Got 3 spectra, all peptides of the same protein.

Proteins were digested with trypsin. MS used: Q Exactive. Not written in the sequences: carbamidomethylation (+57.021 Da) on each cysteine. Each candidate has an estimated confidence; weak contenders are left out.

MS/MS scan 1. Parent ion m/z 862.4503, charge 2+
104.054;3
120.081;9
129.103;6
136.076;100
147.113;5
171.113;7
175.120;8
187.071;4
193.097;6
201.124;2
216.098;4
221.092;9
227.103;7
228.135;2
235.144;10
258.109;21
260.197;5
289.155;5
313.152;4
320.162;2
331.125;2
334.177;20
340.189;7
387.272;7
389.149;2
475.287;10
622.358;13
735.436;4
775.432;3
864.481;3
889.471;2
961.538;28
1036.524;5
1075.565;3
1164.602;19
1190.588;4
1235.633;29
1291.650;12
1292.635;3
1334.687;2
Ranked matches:
- IGYVTDNPELFSQLK, probability 99%
Interpreted peaks: F immonium (120.081), y1-H2O (129.103), Y immonium (136.076), y1 (147.113), b2 (171.113), int GY-CO (193.097), int VT (201.124), int SQ (216.098), int GY (221.092), int PE (227.103), y2 (260.197), int GYV (320.162), int TDN (331.125), b3 (334.177), int PEL (340.189), y4 (475.287), y5 (622.358), y6 (735.436), y7 (864.481), y8 (961.538), y9 (1075.565), y10 (1190.588), y11 (1291.650)
Probable co-eluting peptide: ADAMVAGAFNTTADVLR (2+, m/z 861.93): y1 (175.120), b2 (187.071), b3 (258.109), y3 (387.272), b4 (389.149), y7 (775.432), y8 (889.471), y11 (1164.602), y12 (1235.633)

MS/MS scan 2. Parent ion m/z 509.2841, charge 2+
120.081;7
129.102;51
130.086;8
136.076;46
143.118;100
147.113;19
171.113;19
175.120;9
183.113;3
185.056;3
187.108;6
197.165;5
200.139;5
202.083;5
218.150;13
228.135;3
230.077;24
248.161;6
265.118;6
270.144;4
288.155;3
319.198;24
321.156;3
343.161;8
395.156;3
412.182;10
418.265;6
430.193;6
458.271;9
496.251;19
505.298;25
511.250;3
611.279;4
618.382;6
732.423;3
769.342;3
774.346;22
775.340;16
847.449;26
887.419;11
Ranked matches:
- AVDNISVTAK, probability 99%
Interpreted peaks: y1-H2O (129.102), y1-NH3 (130.086), a2 (143.118), y1 (147.113), b2 (171.113), int SV (187.108), y2-H2O (200.139), int DN-CO (202.083), y2 (218.150), int NI (228.135), int DN (230.077), int SVT-H2O (270.144), int SVT (288.155), y3 (319.198), int DNI (343.161), y4 (418.265), int DNIS (430.193), y5 (505.298), y6 (618.382), y7 (732.423), y8 (847.449)

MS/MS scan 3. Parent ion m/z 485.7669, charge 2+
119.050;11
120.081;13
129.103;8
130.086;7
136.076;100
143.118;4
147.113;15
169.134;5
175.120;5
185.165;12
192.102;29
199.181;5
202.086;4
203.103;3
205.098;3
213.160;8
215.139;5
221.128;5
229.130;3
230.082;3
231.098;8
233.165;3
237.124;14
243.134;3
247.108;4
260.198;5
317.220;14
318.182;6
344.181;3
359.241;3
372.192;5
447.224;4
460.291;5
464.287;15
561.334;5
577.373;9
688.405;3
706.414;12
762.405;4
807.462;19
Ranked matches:
- YTELFGIK, probability 99%
Interpreted peaks: F immonium (120.081), y1-H2O (129.103), y1-NH3 (130.086), Y immonium (136.076), y1 (147.113), int TE-CO (203.103), int FG (205.098), int EL-CO (215.139), int TE (231.098), a2 (237.124), int EL (243.134), b2-H2O (247.108), y2 (260.198), y3 (317.220), int LFG (318.182), int TEL (344.181), int ELFG (447.224), y4 (464.287), y5 (577.373), y6-H2O (688.405), y6 (706.414), y7 (807.462)

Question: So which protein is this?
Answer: ABC transporter ATP-binding protein (TPE_1557, S5ZN85, Treponema pedis).

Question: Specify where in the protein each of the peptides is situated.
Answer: AVDNISVTAK (18-27), IGYVTDNPELFSQLK (78-92), YTELFGIK (118-125).

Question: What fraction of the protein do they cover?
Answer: 13% (33 of 259 residues).